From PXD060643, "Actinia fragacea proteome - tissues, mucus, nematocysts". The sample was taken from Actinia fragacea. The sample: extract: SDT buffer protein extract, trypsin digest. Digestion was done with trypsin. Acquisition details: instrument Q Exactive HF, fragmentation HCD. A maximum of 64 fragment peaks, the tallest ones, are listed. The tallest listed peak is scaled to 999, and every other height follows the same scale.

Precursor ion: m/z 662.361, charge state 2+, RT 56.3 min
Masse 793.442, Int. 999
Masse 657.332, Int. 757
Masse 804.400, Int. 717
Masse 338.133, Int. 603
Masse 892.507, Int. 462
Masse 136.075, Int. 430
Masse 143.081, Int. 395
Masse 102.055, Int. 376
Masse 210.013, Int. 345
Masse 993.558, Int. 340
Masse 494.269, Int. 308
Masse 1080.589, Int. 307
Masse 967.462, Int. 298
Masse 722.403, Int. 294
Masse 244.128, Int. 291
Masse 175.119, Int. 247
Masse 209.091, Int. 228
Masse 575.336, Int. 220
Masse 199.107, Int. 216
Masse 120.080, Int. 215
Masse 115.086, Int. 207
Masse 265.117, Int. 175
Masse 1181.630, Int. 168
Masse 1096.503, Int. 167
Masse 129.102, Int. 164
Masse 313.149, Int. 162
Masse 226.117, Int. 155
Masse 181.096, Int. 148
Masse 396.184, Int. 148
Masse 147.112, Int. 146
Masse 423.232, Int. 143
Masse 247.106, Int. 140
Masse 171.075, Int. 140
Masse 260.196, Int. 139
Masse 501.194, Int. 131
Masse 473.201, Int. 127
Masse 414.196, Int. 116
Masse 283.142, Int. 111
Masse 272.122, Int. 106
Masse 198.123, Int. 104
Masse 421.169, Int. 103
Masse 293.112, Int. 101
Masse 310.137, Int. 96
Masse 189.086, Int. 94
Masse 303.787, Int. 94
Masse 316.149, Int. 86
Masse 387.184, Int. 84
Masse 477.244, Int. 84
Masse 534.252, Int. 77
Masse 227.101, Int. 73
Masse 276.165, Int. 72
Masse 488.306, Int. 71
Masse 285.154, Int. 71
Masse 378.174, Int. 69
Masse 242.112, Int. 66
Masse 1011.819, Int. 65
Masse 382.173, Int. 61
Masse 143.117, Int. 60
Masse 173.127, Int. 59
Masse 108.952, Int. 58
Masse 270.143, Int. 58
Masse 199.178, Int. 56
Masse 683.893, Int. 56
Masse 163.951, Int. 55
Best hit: AATSTVAFSDLLK (very strong, 99%)
Modifications: none
Matched intensity: 40%
Bond coverage: 10 of 12
Protein match: Uncharacterized protein LOC116303434 isoform X1 (LOC116303434, A0A6P8IP60)
Neutral mass: 1322.707 Da
Order taken from the database: D10-L11
Marked peaks:
  147.112 y1
  260.196 y2
  488.306 y4
  575.336 y5
  722.403 y6
  793.442 y7
  892.507 y8
  993.558 y9
  1080.589 y10
  1181.630 y11
  143.081 b2
  244.128 b3
  129.102 y1-H2O
  226.117 b3-H2O
  313.149 b4-H2O
  414.196 b5-H2O
  115.086 a2
  316.149 SDL internal
  421.169 AFSD internal
  120.080 imm(F)